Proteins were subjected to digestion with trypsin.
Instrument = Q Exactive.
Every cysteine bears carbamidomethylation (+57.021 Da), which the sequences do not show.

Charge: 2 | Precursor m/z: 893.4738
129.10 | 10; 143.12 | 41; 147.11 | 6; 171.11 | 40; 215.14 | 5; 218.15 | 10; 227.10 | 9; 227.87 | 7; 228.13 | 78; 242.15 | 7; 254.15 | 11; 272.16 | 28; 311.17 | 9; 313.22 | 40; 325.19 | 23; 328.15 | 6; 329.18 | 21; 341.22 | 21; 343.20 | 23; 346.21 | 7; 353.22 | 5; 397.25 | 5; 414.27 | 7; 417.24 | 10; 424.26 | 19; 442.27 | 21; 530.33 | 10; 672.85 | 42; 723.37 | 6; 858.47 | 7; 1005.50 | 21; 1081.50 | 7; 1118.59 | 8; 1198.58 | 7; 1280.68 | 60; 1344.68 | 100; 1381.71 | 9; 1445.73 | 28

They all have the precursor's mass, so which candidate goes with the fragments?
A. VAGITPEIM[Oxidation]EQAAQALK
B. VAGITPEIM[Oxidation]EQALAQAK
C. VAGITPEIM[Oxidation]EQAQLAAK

Best fit: B
Matches (b and y ions) = 13 for A, 16 for B and 14 for C.

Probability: 0.99
Peak annotations: 129.10 (y1-H2O), 143.12 (a2), 147.11 (y1), 171.11 (b2), 215.14 (int IT), 218.15 (y2), 227.10 (int PE), 228.13 (b3), 242.15 (int AGI), 254.15 (int GIT-H2O), 272.16 (int GIT), 313.22 (a4), 328.15 (int TPE), 329.18 (y3-NH3), 341.22 (b4), 343.20 (int AGIT), 346.21 (y3), 414.27 (a5), 417.24 (y4), 424.26 (b5-H2O), 442.27 (b5), 530.33 (y5), 672.85 (y12++), 723.37 (y13++), 858.47 (y8), 1005.50 (y9), 1118.59 (y10), 1280.68 (y12-CH4SO), 1344.68 (y12), 1445.73 (y13)